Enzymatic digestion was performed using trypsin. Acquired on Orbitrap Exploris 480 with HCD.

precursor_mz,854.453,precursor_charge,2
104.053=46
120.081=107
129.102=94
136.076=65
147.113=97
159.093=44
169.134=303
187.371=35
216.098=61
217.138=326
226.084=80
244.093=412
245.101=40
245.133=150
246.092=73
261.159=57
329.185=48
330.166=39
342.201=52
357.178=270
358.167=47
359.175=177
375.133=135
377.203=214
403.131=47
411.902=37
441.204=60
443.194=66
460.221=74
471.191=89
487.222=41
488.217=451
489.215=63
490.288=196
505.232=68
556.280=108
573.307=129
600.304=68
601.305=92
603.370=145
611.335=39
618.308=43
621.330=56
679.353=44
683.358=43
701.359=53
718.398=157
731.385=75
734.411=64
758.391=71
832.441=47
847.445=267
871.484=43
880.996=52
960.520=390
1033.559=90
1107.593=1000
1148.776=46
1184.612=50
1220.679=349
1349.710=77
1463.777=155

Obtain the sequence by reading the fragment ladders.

The precursor ion (m/z 854.453, charge 2+) has a neutral mass of 1706.891 Da.

y fragments, read from the C-terminus, starting with one water and one proton (19.018):
y1 147.113: +128.095 = K
y3 377.203: +230.090 = a gap consistent with E + T, or M + V
y4 490.288: +113.085 = L/I
y5 603.370: +113.082 = L/I
y6 718.398: +115.028 = D
y7 847.445: +129.047 = E
y8 960.520: +113.075 = L/I
y9 1107.593: +147.073 = F
y10 1220.679: +113.086 = L/I
y11 1349.710: +129.031 = E
MH+ - last y ion: 358.19 = a gap that this step does not resolve

b series, read from the N-terminus, beginning at a proton (1.007):
b2 245.133: +244.126 = a gap consistent with F + P, or L/I + M
b3 359.175: +114.042 = N
b4 488.217: +129.042 = E
b5 601.305: +113.088 = L/I

Reading, N- to C-terminus: [244.126]NELFLEDLL[230.090]K (unresolved stretches are given as masses). Mass does not tell L from I, so L stands for either.

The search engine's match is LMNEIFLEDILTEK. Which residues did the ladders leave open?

- LM: calculated 244.125, observed 244.126
- TE: calculated 230.090, observed 230.090
Total: 1706.880 Da calculated, 1706.891 Da from the precursor.

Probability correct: 99%
Peak identities: {"147.113": "y1", "377.203": "y3", "490.288": "y4", "603.370": "y5", "718.398": "y6", "847.445": "y7", "960.520": "y8", "1107.593": "y9", "1220.679": "y10", "1349.710": "y11", "1463.777": "y12", "245.133": "b2", "359.175": "b3", "488.217": "b4", "601.305": "b5", "129.102": "y1-H2O", "471.191": "b4-NH3", "217.138": "a2", "460.221": "a4", "573.307": "a5", "216.098": "int(NE-CO)", "226.084": "int(NE-H2O)", "244.093": "int(NE)", "246.092": "int(MN)", "261.159": "int(IF)", "342.201": "int(DIL)", "357.178": "int(NEI)", "375.133": "int(MNE)", "505.232": "int(FLED)", "104.053": "imm. M", "120.081": "imm. F"}